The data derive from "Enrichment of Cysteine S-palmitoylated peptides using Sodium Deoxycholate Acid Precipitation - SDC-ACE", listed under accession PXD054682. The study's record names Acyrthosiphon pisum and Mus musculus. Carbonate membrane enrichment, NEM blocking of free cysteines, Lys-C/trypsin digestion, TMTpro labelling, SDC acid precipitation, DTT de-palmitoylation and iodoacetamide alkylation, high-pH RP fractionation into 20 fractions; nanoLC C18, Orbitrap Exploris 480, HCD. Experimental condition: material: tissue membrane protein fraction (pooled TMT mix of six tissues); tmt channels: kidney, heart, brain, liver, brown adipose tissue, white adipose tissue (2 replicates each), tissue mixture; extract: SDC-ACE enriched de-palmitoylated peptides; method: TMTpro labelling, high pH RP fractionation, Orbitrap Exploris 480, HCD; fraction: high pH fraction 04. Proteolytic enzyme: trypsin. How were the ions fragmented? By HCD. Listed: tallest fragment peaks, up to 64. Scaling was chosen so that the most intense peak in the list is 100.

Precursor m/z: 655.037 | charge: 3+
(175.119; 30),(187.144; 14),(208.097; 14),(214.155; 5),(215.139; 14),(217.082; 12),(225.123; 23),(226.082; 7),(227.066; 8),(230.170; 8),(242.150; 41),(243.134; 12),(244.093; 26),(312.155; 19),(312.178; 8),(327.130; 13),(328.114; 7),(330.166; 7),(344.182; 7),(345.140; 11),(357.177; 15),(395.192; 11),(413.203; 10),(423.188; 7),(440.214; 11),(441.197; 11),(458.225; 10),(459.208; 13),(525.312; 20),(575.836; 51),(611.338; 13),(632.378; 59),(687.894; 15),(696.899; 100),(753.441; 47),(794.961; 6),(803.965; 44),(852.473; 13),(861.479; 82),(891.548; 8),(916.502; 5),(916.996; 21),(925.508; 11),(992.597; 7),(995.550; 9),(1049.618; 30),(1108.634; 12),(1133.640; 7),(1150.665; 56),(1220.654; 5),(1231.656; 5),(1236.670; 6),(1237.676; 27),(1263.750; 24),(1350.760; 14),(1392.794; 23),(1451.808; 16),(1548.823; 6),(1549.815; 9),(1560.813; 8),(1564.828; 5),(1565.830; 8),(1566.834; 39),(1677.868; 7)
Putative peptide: IQDTIEITGTFK[+304.2071]HR - very strong, 99%
Chemical formula: C81[13C]7H144N22[15N]2O26 | Monoisotopic mass: 1962.0859 Da | Backbone bonds with an ion: 12 of 13 | Species: Mus musculus | Residues whose order the peaks leave open: F11-K12
Peak annotations:
- y(1), 175.119
- y(2), 312.178
- y(4), 891.548
- y(5), 992.597
- y(6), 1049.618
- y(6)++, 525.312
- y(7), 1150.665
- y(7)++, 575.836
- y(8), 1263.750
- y(8)++, 632.378
- y(9), 1392.794
- y(9)++, 696.899
- y(10)++, 753.441
- y(11)++, 803.965
- y(12)++, 861.479
- y(13)++, 925.508
- b(2), 242.150
- b(3), 357.177
- b(4), 458.225
- y(7)-NH3, 1133.640
- y(9)-H2O++, 687.894
- y(11)-H2O++, 794.961
- y(12)-H2O++, 852.473
- y(13)-H2O++, 916.502
- y(13)-NH3++, 916.996
- b(2)-NH3, 225.123
- b(4)-H2O, 440.214
- b(4)-NH3, 441.197
- a(2), 214.155
- int. TI-CO, 187.144
- int. TI, 215.139
- int. DT, 217.082
- int. IE, 243.134
- int. QD, 244.093
- int. DTI-H2O, 312.155
- int. QDT-H2O, 327.130
- int. DTI, 330.166
- int. TIE, 344.182
- int. QDT, 345.140
- int. DTIE, 459.208